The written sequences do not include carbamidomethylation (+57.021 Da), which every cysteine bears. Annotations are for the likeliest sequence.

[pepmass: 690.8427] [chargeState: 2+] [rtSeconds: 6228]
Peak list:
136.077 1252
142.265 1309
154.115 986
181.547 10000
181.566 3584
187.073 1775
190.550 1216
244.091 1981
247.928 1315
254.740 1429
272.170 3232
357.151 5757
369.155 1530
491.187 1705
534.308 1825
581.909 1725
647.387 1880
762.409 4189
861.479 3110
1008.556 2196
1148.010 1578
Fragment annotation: 272.170 y2 | 534.308 y4 | 647.387 y5 | 762.409 y6 | 861.479 y7 | 1008.556 y8 | 187.073 b2 | 244.091 b3 | 136.077 Imm-Y
Peptide: DAGEFVDLYVPR - 0.99
Elemental formula: C63H93N15O20 | Monoisotopic mass: 1379.6721 Da | Backbone bonds with an ion: 8 of 11 | Order not fixed by the main ion series: D1-A2, Y9-V10, P11-R12

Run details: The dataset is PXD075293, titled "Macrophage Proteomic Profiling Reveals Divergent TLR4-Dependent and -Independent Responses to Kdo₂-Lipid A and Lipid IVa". Species of origin: Mus musculus. Conditions of this sample: strain: immortalized bone-marrow-derived macrophages (iBMDM); material: cells; genotype: AOAH knockout; treatment: Pam3CSK4 priming then transfected Kdo2-lipid A (double stimulation); time: 6 h priming then 24 h transfection. The enzyme used for digestion was trypsin. Peptides were fragmented with HCD and the spectra were recorded on LTQ Orbitrap Elite.